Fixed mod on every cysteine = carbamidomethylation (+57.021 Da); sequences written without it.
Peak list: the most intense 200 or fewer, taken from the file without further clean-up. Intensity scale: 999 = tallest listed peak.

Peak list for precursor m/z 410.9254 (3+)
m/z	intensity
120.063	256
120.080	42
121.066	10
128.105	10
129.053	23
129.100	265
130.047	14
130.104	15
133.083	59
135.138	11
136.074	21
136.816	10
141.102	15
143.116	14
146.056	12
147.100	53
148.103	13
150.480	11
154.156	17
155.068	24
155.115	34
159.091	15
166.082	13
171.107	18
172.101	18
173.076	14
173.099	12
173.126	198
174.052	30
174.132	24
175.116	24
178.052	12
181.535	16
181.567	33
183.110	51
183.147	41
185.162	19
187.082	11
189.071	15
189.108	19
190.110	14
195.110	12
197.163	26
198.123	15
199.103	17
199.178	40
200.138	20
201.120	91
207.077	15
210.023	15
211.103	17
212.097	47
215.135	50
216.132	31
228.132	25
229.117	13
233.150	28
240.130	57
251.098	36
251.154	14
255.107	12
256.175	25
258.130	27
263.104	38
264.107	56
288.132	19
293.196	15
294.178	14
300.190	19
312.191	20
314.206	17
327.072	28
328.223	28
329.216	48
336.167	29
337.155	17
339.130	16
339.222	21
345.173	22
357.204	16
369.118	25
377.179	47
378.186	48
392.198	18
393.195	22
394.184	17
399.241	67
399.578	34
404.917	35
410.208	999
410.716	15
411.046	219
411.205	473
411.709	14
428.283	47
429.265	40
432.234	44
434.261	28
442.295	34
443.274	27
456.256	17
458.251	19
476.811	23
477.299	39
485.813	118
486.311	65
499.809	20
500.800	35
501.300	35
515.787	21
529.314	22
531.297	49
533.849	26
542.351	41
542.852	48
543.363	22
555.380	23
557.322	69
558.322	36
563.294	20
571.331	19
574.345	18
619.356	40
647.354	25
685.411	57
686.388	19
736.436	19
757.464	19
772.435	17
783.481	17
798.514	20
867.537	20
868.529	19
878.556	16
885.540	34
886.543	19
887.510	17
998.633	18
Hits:
  KSIVEKSILLT (near certain, 99%)
PTMs: none | Elemental formula: C56H103N13O17 | Calculated monoisotopic mass: 1229.7595 Da | Backbone bonds with an ion: 9 of 10 | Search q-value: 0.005 | Stretches of unproven order: K1-S2
Fragment annotation: 120.063 is y1; 557.322 is b5; 685.411 is b6; 215.135 is y2-H2O; 329.216 is b3; 428.283 is b4; 558.322 is b5 iso1; 404.917 is prec-H2O+++; 885.540 is b8; 442.295 is internal KSIL; 216.132 is b2; 328.223 is y3-H2O; 233.150 is y2; 434.261 is b8-H2O++; 443.274 is b8++; 345.173 is internal EKS; 499.809 is b9++; 312.191 is b3-NH3; 867.537 is b8-H2O; 868.529 is b8-NH3; 300.190 is internal SIV; 886.543 is b8 iso1; 998.633 is b9; 772.435 is b7; 314.206 is internal SIL; 199.103 is b2-NH3; 198.123 is b2-H2O; 121.066 is y1 iso1

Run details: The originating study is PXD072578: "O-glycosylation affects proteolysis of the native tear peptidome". The biological source of the sample is Homo sapiens. Sample conditions: material: tear fluid; extract: endogenous peptides (10 kDa filtrate). These peptides were analyzed without prior protease digestion. Fragmentation: HCD; instrument: Orbitrap Eclipse.